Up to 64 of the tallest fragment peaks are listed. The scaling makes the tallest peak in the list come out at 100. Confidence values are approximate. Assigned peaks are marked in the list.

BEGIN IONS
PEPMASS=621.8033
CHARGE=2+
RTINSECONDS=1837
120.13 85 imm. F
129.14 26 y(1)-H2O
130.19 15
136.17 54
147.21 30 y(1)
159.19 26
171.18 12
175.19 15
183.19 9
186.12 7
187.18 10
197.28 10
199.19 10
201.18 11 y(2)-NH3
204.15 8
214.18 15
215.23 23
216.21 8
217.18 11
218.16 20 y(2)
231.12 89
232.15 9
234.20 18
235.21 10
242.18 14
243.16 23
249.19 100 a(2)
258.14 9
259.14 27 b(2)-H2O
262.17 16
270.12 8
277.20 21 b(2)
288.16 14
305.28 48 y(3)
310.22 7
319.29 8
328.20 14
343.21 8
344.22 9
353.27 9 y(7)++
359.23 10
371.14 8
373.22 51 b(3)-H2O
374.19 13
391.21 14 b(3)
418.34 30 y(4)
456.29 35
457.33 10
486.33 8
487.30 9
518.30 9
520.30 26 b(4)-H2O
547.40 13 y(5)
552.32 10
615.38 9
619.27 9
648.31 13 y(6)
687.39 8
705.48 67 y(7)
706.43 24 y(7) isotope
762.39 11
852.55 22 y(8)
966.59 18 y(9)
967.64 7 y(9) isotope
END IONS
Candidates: {"EFNFGTELSAK": "99%"}
Share of listed intensity explained: 51% | Bond coverage: 9 of 10 | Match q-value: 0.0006 | Protein: Apolipophorins (LOC408961, A0A7M7SQ18) | Precursor neutral mass: 1241.592 Da

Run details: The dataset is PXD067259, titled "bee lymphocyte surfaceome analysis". Sample species: Apis mellifera. Experimental condition: material: hemocytes; extract: cell-surface tryptic shaving peptides. The enzyme used for digestion was trypsin. MS/MS on Orbitrap Exploris 240, fragmentation by HCD. MS2 resolution: low (0.5 m/z tolerance).